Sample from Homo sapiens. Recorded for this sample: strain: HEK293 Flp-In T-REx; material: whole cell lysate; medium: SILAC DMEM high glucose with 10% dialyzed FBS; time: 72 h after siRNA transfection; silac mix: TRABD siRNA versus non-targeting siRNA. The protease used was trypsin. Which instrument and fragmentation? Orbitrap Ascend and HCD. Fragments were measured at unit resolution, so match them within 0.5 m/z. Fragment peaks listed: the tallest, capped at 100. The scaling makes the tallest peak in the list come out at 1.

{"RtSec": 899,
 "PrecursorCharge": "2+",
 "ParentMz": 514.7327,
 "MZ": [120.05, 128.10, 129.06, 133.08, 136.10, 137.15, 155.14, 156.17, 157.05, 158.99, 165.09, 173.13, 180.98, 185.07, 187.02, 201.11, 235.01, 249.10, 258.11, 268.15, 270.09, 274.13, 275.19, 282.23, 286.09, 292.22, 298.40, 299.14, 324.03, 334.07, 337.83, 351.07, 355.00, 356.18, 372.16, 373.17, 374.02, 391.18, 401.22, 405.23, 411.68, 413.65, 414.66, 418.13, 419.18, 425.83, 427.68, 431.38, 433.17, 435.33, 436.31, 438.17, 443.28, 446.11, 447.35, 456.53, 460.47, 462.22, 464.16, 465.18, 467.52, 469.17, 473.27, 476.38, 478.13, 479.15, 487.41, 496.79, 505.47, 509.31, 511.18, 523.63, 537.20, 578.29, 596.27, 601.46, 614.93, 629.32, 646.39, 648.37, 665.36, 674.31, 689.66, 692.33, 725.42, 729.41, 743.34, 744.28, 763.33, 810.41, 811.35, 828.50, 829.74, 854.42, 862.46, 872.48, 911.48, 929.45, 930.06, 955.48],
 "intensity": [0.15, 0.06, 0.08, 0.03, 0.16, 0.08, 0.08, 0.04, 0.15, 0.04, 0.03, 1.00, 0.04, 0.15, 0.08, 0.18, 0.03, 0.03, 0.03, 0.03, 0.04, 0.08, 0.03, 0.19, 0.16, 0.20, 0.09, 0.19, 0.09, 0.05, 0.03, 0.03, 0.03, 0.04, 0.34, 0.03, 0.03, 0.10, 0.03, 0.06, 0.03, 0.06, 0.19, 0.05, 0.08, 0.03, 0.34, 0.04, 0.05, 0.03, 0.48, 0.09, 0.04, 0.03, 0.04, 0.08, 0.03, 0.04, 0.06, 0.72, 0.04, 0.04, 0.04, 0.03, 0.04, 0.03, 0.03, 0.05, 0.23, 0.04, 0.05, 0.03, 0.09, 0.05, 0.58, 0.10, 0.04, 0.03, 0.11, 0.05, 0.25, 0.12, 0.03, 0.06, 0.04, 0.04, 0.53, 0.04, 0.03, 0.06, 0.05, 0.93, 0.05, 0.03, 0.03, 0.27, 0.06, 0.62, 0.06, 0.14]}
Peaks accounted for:
y7++: 465.18
y7: 929.45
y4: 596.27
y5: 743.34
y3: 436.31
y5++: 372.16
y6: 872.48
y2-NH3: 282.23
y2: 299.14
b3: 286.09
imm F: 120.05
b2: 157.05
y1: 185.07
a2: 129.06
y3-NH3: 419.18
y7-H2O: 911.48
b4: 433.17
y5 M+1: 744.28
a3: 258.11
y6-H2O: 854.42
b3-H2O: 268.15
Ranking:
  VGEFC(+57.02)HNR(+10.01) (prob. 99%)
PTMs: carbamidomethylation on C5 and a heavy SILAC label on R8; Error: -2.4 ppm; Intensity explained: 41%; Bond coverage: 7 of 7; Measured neutral mass: 1027.451 Da